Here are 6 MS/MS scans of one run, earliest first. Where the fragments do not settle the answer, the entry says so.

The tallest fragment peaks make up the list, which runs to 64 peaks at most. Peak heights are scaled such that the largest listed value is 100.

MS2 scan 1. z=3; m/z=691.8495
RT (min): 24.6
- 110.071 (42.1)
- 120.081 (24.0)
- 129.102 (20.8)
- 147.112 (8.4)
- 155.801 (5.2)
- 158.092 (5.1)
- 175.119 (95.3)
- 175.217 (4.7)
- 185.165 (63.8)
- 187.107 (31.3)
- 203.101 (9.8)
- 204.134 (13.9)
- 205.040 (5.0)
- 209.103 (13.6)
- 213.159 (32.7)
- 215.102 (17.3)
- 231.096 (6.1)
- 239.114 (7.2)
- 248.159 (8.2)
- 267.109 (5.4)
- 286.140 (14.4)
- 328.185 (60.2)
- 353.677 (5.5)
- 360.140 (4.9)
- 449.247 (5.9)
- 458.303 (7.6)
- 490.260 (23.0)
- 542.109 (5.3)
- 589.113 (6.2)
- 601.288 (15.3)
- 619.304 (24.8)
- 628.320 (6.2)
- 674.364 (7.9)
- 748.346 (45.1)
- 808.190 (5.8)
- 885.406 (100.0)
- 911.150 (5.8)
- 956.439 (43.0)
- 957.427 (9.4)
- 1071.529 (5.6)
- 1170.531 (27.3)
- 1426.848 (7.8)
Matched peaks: no assignments
Proposed sequence: no reliable match
Observed mass: 2072.527 Da
Some peaks fit a peptide that may have been co-isolated: LVDVAHEETVDR (2+, m/z 691.85): y1 175.12, b2 213.16, b3 328.19, y4 490.26, y5 619.30, y6 748.35, y7 885.41, y8 956.44, y10 1170.53

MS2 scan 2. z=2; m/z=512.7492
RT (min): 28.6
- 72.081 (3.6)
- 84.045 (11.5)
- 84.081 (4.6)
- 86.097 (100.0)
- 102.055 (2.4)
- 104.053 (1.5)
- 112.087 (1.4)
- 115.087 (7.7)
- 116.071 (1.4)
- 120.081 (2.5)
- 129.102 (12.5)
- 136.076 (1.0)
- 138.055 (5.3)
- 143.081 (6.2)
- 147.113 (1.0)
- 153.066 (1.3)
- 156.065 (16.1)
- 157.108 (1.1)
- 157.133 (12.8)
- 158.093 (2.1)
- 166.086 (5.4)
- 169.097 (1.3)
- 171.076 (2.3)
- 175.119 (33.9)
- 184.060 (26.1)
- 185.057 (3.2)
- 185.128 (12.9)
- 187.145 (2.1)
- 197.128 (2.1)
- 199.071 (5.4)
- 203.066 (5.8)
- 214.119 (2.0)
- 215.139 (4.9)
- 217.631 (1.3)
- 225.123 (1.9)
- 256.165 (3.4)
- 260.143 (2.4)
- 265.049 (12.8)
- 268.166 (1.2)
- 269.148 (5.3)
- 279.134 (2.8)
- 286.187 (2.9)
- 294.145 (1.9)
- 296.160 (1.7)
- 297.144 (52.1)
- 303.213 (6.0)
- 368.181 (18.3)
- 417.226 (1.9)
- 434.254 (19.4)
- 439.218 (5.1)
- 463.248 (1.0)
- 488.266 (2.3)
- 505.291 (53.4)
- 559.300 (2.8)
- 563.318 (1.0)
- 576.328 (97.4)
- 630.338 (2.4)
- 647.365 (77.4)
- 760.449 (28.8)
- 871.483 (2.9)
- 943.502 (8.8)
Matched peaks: no assignments
Proposed sequence: no confident match
Observed mass: 1023.484 Da

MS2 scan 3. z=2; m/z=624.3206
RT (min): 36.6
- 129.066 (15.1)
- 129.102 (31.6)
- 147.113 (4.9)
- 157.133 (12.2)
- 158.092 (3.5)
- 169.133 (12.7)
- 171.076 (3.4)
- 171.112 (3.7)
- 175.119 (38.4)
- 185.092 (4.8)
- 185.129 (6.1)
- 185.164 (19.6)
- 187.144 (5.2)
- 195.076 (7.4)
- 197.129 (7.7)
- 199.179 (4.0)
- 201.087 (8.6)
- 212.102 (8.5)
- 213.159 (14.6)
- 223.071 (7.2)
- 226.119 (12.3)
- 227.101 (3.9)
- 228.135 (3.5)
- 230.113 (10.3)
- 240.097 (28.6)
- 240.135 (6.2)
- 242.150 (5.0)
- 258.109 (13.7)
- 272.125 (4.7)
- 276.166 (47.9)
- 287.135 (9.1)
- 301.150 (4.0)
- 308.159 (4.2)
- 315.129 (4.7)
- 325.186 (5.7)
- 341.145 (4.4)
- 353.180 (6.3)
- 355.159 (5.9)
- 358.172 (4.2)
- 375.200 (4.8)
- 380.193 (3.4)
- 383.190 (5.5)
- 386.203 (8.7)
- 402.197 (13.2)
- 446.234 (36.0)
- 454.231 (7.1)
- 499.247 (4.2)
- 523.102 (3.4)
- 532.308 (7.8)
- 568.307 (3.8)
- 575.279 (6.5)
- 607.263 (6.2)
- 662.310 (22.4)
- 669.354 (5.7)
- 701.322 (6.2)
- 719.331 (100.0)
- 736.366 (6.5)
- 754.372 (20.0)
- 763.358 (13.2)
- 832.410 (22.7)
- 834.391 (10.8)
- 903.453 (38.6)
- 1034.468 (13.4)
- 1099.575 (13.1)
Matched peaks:
y1: 175.12
y2: 276.17
y5: 607.26
y7: 763.36
y8: 834.39
y10: 1034.47
b2: 213.16
y1-NH3: 158.09
a2: 185.16
internal-AGV: 228.14
internal-EAG-H2O: 240.10
internal-EAG: 258.11
internal-AEA: 272.13
Proposed sequence: VLAEAGVSEDTR at M+1
Probability correct: 35%
Competing matches: SPKTTADERSR [25%]
Observed mass: 1246.627 Da (M+1 peak)

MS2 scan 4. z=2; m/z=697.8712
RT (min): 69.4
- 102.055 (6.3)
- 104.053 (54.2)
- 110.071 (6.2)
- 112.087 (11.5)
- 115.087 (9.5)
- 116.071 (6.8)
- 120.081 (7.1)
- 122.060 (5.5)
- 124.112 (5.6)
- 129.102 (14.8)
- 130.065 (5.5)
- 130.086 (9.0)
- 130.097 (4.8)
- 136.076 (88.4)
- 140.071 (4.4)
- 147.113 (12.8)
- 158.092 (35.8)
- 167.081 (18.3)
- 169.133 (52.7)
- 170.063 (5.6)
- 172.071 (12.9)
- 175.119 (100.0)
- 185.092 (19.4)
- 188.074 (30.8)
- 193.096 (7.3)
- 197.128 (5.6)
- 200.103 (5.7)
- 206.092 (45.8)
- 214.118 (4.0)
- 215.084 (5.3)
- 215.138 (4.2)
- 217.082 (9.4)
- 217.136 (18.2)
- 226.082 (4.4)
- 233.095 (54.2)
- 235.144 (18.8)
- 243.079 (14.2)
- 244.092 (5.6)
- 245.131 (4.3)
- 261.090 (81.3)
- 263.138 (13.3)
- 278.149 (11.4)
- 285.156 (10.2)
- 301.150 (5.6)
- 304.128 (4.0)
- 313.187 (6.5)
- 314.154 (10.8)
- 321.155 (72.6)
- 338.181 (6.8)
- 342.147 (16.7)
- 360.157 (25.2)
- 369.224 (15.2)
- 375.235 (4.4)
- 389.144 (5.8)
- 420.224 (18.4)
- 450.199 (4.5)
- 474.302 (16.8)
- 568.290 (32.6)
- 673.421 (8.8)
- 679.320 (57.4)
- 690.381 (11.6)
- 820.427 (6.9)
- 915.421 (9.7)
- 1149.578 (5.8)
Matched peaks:
y1: 147.11
y6: 673.42
b2: 261.09
y1-H2O: 129.10
y1-NH3: 130.09
b2-H2O: 243.08
a2: 233.10
internal-EGG-H2O: 226.08
internal-EGG: 244.09
internal-TAQ: 301.15
internal-AQI: 313.19
imm. E: 102.06
imm. M: 104.05
imm. Y: 136.08
Proposed sequence: MEGGYALTAQIIK
Probability correct: 45%
Observed mass: 1393.728 Da

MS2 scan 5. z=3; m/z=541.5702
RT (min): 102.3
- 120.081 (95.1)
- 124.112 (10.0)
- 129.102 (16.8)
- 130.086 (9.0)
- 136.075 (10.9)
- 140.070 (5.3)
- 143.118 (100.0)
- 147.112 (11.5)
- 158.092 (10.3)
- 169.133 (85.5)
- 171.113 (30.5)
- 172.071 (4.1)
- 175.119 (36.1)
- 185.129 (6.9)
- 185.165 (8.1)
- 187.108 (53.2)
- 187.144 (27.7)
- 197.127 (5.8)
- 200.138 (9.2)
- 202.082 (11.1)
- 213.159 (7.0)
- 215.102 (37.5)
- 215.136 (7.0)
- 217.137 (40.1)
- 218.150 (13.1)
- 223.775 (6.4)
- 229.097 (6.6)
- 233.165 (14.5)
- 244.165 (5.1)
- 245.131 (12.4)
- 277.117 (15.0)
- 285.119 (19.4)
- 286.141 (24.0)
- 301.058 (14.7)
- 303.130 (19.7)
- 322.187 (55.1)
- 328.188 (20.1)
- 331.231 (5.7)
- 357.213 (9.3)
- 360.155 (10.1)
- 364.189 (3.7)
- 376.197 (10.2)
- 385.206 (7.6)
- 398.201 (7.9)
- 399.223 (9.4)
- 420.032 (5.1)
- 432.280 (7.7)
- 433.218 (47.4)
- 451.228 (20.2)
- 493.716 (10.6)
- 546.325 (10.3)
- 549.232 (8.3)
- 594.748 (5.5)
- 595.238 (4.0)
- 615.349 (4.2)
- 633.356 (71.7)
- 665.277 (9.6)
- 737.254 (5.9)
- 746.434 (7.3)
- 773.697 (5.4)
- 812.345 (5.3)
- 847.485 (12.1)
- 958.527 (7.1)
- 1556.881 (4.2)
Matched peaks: no assignments
Proposed sequence: no peptide assigned
Observed mass: 1621.689 Da

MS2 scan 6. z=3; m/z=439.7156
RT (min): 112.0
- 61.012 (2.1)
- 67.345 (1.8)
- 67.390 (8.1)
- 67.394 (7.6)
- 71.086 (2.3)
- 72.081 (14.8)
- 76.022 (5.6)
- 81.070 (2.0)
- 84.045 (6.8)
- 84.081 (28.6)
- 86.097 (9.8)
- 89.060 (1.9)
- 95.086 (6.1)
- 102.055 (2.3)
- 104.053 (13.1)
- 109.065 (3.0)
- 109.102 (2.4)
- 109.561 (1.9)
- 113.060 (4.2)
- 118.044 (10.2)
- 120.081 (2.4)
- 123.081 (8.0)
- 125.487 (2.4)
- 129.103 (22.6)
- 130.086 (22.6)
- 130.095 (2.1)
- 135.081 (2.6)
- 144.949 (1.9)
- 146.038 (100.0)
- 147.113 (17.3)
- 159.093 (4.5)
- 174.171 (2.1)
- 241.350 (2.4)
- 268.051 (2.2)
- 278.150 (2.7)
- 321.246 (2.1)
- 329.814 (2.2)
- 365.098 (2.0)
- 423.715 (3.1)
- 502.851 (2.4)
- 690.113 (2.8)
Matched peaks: no assignments
Proposed sequence: unidentified
Observed mass: 1316.125 Da

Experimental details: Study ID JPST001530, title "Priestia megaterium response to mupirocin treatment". The sample was prepared from Priestia megaterium NBRC 15308 = ATCC 14581. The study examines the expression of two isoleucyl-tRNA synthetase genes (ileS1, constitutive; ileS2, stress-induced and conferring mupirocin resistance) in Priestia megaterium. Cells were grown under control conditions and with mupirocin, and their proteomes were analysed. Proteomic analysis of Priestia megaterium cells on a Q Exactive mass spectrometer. Proteins were proteolysed with trypsin. Instrument used: Q Exactive.